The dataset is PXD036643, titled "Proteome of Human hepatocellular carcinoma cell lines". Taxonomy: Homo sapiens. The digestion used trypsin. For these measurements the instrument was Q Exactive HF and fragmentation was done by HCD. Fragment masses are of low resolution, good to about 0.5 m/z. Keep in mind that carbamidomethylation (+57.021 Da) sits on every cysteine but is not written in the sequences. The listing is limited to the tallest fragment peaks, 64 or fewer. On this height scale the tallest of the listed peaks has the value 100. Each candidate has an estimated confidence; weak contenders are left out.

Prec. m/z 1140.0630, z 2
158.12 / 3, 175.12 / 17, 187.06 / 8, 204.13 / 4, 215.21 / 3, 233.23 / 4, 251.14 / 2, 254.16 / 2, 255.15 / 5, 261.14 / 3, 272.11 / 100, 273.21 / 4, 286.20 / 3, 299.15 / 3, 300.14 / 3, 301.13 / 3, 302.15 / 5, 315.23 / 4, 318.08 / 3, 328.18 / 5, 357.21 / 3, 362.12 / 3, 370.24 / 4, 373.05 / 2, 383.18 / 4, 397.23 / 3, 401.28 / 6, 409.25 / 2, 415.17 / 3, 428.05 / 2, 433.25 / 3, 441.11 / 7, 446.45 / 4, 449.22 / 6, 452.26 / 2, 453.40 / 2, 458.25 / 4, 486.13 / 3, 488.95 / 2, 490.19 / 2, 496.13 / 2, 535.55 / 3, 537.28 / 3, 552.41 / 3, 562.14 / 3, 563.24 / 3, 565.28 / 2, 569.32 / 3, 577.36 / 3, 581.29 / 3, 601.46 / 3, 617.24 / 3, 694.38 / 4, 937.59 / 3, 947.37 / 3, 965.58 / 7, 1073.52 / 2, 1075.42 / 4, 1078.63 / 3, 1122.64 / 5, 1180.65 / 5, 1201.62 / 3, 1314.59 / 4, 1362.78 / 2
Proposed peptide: TLGEIDAQHIQGVQETATDPR 0.90
Elemental formula: C95H155N29O36 | Organism: Homo sapiens | Measured neutral mass: 2278.111 Da | Order taken from the database: T1-L2, G3-E4, I5-H9, G12-V13, Q14-P20
Matched peaks: 158.12 is y1-NH3, 175.12 is y1, 187.06 is a2, 215.21 is b2, 272.11 is y2 or b3, 370.24 is y3-NH3, 383.18 is b4-H2O, 401.28 is b4, 537.28 is y10++, 947.37 is b9-H2O, 965.58 is b9, 1073.52 is y10, 1078.63 is b10, 1201.62 is y11, 1314.59 is y12, 1362.78 is b13